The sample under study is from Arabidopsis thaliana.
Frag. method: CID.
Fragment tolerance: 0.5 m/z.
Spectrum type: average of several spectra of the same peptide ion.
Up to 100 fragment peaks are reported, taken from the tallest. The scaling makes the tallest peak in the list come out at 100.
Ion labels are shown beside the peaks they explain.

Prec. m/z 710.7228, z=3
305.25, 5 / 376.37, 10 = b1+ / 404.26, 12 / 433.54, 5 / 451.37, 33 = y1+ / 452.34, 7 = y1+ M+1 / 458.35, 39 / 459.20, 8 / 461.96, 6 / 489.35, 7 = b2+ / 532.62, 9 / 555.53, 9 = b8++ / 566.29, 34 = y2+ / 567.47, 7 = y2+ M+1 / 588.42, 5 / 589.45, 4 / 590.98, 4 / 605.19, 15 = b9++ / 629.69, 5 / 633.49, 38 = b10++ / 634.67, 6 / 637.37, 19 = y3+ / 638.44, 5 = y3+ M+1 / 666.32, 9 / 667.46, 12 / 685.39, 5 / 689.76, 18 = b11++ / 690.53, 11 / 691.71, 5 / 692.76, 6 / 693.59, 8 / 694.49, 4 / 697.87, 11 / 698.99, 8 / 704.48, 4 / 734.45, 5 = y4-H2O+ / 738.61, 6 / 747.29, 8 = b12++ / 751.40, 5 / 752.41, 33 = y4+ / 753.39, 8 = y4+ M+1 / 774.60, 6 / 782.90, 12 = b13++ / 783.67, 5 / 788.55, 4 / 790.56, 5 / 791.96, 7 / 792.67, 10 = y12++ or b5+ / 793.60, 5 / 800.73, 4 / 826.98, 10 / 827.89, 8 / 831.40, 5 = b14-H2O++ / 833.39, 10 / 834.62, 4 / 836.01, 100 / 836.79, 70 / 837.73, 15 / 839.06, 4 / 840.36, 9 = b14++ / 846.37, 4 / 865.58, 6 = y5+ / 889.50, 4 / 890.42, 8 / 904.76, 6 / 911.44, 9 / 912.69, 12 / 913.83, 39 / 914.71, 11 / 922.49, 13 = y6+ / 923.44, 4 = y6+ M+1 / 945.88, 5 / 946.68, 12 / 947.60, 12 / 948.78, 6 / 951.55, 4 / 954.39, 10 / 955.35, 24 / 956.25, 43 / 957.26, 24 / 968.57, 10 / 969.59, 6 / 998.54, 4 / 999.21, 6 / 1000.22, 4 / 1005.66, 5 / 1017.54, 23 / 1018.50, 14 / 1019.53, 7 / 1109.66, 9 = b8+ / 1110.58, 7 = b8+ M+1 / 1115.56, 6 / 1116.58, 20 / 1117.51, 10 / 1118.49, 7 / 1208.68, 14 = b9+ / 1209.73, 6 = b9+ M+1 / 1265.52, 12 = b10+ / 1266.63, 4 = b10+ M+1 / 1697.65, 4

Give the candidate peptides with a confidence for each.
1. [iTRAQ8plex]-AIGFVSDDVGLDADK[iTRAQ8plex] (prob. 99%)

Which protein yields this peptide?
S-adenosylmethionine synthase 1 (SAM1, P23686), residues 75 to 89.

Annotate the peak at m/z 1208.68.
m/z 1208.68 is labelled b9+, which refers to the first 9 residues (AIGFVSDDV), charge 1+.

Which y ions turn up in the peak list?
y1, y2, y3, y4, y5 and y6.